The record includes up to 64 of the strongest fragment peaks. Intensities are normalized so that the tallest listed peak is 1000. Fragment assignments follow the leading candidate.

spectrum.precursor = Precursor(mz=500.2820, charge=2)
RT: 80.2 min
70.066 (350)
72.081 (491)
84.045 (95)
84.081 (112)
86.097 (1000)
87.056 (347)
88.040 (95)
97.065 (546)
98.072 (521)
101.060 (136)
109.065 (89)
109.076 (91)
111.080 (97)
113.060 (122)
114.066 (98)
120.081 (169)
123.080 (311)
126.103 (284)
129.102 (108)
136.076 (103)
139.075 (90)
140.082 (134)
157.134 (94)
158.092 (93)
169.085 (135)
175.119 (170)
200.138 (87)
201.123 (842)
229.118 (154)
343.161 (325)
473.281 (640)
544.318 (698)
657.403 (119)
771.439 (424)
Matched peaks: [(84.045, "immonium Q-NH3"), (86.097, "immonium L/I"), (87.056, "immonium N"), (88.040, "a1"), (158.092, "y1-NH3"), (175.119, "y1"), (201.123, "a2"), (229.118, "b2"), (343.161, "b3"), (473.281, "y4"), (544.318, "y5"), (657.403, "y6"), (771.439, "y7")]
First choice: DLNLAGLQR
Confidence in the match: 0.99
Other possibilities: none close
Modified residues: none
Elemental formula: C42H74N14O14
Monoisotopic mass: 998.5509 Da
Mass error: -1.4 ppm
Explained intensity: 55%
Cleavages seen: 5 of 8
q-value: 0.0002
Protein's organism: Chlamydomonas reinhardtii
Precursor neutral mass: 998.549 Da
Residues the ladder does not order: D1-L2, G6-Q8

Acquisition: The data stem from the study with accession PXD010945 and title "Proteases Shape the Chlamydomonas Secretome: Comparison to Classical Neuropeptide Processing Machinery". This sample is of Chlamydomonas reinhardtii origin. Experimental condition: material: soluble secretome of mating gametes; extract: SDS-PAGE gel slice, tryptic digest. Cleaved with trypsin. The peptides were measured on Orbitrap Fusion.